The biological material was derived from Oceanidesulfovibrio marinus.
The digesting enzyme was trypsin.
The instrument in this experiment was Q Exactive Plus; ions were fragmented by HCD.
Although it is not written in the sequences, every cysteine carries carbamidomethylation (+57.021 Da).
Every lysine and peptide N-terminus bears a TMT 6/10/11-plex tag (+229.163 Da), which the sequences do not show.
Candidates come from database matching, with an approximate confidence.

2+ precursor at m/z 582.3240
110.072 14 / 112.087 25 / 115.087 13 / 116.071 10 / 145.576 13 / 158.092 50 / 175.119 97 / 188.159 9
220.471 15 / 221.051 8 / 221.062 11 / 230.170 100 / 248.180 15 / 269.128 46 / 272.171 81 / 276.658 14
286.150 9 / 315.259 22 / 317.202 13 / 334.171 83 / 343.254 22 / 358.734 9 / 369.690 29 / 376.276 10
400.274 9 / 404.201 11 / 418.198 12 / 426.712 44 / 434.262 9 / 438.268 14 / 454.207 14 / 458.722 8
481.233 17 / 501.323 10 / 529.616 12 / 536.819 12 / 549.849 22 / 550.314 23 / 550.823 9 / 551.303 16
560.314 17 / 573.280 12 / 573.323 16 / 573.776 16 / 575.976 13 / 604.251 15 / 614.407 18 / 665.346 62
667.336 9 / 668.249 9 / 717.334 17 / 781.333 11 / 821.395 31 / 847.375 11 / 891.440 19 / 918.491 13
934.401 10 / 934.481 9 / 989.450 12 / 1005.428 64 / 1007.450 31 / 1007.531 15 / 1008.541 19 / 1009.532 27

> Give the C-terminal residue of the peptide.
Arginine (R)

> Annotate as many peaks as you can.
imm R-NH3	112.087
y1-NH3	158.092
y1	175.119
tag ion	230.170
y3-NH3	286.150
a1	315.259
b1	343.254
b2	400.274
b3	501.323
parent-H2O^2	573.323
b4	614.407
y8	821.395
b7	918.491

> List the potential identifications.
LGTLCSGAR (prob. 0.99)

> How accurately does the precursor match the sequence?
Calc. m/z 582.3238, error +0.3 ppm.